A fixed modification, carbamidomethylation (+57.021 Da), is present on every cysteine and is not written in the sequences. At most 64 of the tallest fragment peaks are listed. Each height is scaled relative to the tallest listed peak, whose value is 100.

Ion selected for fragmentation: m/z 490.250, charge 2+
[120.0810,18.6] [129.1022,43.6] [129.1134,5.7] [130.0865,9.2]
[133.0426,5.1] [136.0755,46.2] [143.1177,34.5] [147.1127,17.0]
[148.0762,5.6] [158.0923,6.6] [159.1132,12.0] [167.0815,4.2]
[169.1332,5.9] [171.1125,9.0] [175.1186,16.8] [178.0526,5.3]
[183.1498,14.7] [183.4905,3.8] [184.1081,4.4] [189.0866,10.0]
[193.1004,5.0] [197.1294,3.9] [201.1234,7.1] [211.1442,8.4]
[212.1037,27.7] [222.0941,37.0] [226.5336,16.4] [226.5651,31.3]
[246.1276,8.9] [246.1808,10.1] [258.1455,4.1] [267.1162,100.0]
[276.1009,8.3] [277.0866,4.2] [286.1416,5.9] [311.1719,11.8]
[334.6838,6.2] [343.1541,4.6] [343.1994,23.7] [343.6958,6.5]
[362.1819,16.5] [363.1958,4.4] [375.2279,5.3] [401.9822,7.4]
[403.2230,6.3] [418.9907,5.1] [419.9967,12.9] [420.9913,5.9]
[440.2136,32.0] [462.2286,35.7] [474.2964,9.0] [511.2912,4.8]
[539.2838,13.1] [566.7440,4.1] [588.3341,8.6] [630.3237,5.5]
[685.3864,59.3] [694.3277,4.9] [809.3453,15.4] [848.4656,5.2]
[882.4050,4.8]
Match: MYPNVEVK
Chance of being right: 99%
Mods: none | Molecular formula: C44H70N10O13S | Calculated monoisotopic mass: 978.4845 Da | Organism: Fervidobacterium changbaicum | Stretches of unproven order: none
Matched peaks:
129.10	y(1)-H2O
130.09	y(1)-NH3
136.08	immonium Y
147.11	y(1)
246.18	y(2)
267.12	a(2)
311.17	int PNV
334.68	y(6)-NH3 2+
343.20	y(6) 2+
375.23	y(3)
440.21	int PNVE
474.30	y(4)
539.28	int PNVEV
588.33	y(5)
685.39	y(6)
848.47	y(7)

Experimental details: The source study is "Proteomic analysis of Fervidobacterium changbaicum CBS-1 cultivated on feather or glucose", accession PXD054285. The origin of the sample is Fervidobacterium changbaicum. The digesting enzyme was trypsin. Spectra were acquired on Orbitrap Exploris 480.